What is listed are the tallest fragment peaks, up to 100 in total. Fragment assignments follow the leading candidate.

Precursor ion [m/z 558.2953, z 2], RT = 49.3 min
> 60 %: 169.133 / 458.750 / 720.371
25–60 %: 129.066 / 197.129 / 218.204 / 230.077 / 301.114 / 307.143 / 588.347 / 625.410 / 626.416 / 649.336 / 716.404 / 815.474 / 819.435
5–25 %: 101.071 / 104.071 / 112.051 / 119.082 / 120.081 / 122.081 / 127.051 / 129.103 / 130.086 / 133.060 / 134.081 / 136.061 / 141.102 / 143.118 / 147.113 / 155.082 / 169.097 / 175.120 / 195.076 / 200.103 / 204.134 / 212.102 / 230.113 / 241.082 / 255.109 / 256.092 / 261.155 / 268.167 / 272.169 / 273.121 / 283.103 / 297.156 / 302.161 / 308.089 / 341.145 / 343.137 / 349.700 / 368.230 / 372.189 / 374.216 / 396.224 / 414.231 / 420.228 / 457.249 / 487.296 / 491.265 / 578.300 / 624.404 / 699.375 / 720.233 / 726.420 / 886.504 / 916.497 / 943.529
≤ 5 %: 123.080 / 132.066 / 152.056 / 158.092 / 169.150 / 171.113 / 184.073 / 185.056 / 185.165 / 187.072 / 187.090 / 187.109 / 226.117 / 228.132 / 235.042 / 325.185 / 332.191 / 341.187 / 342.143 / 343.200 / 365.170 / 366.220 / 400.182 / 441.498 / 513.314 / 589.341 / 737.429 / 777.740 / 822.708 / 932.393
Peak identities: 147.113 is y1, 307.143 is y2, 420.228 is y3, 491.265 is y4, 578.300 is y5, 649.336 is y6, 720.371 is y7, 819.435 is y8, 916.497 is y9, 458.750 is y9^2, 129.066 is b2, 200.103 is b3, 297.156 is b4, 396.224 is b5, 129.103 is y1-H2O, 130.086 is y1-NH3, 101.071 is a2, 368.230 is a5, 212.102 is AAS-H2O internal, 226.117 is GAP internal, 230.113 is AAS internal, 268.167 is APV internal, 325.185 is GAPV internal, 343.200 is ASAL internal
Peptide matches:
* AGAPVAASALC(+57.02)K (confidence 99%)
PTMs: carbamidomethylation on C11; Formula: C47H82N14O15S; Calculated monoisotopic mass: 1114.5805 Da; Precursor error: -4.0 ppm; Cleavages seen: 10 of 11; Source protein: Trinucleotide repeat-containing gene 6C protein (TNRC6C, Q9HCJ0); Protein positions: 1065-1076; Species: Homo sapiens; Order not fixed by the main ion series: A1-G2

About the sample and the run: Species of origin: Homo sapiens. Experimental condition: material: CD4+ T helper cells (TH0 culture); treatment: UV crosslinking; extract: oligo-dT RNA interactome capture eluate, RNase treated. The digesting enzyme was trypsin. Data were collected with HCD fragmentation on Q Exactive HF.